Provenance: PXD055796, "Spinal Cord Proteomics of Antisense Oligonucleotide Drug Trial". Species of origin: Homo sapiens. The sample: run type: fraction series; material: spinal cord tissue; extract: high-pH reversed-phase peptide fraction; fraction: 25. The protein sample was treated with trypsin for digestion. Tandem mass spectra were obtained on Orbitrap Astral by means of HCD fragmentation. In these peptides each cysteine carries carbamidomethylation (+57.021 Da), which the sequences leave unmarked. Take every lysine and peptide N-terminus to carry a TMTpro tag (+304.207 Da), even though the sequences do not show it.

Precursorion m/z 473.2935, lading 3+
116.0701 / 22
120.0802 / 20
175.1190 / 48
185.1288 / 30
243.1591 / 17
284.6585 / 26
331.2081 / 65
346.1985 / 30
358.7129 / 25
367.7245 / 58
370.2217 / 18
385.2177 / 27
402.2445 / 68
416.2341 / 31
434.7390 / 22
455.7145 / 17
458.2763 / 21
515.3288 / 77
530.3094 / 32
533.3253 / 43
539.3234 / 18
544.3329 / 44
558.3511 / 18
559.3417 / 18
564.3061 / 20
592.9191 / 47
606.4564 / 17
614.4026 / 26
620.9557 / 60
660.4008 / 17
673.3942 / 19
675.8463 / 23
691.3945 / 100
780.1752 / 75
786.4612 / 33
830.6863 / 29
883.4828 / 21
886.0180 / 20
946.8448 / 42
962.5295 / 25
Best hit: LDASLVIAGVR, 0.99
Modified residues: only the fixed ones; Calculated mass: 1416.8625 Da; Mass error: -2.7 ppm; Matched intensity: 36%; Bond coverage: 7 of 10; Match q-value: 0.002; Protein match: Hyaluronan and proteoglycan link protein 2 (HAPLN2, Q9GZV7); Protein's organism: Homo sapiens; Order taken from the database: L1-D2, A3-S4, G9-V10
Fragment assignments: {"y(1)": 175.1190, "y(3)": 331.2081, "y(4)": 402.2445, "y(5)": 515.3288, "y(6)": 614.4026, "b(2)": 533.3253, "b(4)": 691.3945, "y(4)-NH3": 385.2177, "b(5)-H2O": 786.4612}